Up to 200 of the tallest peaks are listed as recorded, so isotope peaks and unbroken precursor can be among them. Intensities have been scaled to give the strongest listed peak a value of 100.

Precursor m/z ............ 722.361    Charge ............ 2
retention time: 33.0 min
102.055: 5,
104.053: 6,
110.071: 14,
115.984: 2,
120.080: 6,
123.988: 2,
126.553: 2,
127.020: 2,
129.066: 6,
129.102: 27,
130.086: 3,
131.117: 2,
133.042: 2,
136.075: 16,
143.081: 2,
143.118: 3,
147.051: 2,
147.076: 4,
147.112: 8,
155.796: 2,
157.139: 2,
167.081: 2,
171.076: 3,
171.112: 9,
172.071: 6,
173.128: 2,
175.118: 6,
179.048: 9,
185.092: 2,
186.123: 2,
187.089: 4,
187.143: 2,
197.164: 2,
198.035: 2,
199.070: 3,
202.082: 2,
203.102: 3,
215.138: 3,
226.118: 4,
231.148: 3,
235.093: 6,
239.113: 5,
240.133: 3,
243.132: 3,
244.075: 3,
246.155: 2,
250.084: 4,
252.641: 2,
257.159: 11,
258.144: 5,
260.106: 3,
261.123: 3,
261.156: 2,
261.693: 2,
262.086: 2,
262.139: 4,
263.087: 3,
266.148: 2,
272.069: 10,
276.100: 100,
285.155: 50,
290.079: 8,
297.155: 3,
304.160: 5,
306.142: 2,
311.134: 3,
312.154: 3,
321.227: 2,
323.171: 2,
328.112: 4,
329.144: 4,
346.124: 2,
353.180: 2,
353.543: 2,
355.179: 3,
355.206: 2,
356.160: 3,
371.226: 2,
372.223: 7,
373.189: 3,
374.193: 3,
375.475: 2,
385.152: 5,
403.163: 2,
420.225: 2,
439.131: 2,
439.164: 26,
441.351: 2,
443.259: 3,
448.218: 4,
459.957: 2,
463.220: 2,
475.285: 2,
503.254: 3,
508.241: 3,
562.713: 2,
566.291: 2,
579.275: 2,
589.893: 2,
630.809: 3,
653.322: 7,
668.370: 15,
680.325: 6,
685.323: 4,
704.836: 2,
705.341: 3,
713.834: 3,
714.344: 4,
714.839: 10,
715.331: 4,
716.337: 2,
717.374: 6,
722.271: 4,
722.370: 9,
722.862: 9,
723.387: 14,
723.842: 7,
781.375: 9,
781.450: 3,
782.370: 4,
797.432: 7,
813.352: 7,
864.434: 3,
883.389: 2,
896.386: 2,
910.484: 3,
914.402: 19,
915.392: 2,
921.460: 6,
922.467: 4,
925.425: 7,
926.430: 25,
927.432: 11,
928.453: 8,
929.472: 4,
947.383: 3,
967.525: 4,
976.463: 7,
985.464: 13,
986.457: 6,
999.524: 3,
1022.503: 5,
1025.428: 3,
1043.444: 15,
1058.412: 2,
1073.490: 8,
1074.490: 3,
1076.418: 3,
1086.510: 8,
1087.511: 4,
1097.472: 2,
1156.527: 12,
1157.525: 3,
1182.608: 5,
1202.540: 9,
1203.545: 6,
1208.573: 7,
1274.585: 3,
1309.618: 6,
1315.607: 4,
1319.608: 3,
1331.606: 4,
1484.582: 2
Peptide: KIEFPNPDQEAR [very likely]
Mods: none | Bond coverage: 8 of 11 | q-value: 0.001 | Protein: 26S proteasome regulatory subunit 6A-B (LOC116301802, A0A6P8IK18) | Precursor neutral mass: 1442.707 Da
Peak labels: y1 (175.118), y2 (246.155), y4 (503.254), y6 (715.331), y8 (926.430), y9 (1073.490), y10 (1202.540), y11 (1315.607), b3 (371.226), precursor-NH3++ (713.834), E immonium (102.055), F immonium (120.080), y6 M+1 (716.337), y8 M+1 (927.432), y9 M+1 (1074.490), y10 M+1 (1203.545)

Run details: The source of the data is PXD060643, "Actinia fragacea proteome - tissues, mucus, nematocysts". This one is from Actinia fragacea. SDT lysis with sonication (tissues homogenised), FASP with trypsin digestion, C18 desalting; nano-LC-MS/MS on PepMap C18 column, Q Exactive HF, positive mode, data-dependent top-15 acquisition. Conditions of this sample: material: nematocysts; extract: SDT buffer protein extract, trypsin digest. Digestion of the proteins employed trypsin. The peptides were measured on Q Exactive HF.